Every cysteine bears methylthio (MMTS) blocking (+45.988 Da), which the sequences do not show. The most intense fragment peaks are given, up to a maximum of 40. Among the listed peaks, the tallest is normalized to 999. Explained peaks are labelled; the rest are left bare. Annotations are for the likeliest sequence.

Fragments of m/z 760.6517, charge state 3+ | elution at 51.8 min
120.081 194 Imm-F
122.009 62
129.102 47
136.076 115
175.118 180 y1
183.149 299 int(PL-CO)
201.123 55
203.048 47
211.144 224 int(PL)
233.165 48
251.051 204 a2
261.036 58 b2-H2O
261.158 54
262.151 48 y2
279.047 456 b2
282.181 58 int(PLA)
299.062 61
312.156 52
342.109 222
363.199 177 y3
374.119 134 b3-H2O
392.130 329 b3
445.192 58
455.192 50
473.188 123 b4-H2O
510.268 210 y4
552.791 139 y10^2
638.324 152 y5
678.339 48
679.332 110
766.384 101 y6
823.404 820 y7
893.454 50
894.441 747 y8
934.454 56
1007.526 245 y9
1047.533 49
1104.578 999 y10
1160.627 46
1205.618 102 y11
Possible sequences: {"ECLVCTGCQTPLAGQQFTSR": 0.99}
Mods: only the fixed ones
Molecular formula: C91H150N26O30S6
Monoisotopic mass: 2278.9335 Da
Mass error: -0.1 ppm
Backbone bonds with an ion: 13 of 19
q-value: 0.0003
Protein match: Four and a half LIM domains protein 3 (FHL3, Q13643)
Residues: 184-203
Precursor neutral mass: 2278.933 Da
Order not shown by the fragments: E1-C2, V4-Q9

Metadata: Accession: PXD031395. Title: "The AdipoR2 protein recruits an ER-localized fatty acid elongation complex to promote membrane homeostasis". Species in the dataset: Caenorhabditis elegans and Homo sapiens. Recorded for this sample: strain: HEK293; material: cells; genotype: HA::AdipoR2 stable expression; extract: anti-HA immunoprecipitate; method: Q Exactive HF, HCD. Peptides were generated by digestion with trypsin. Fragmentation type: HCD.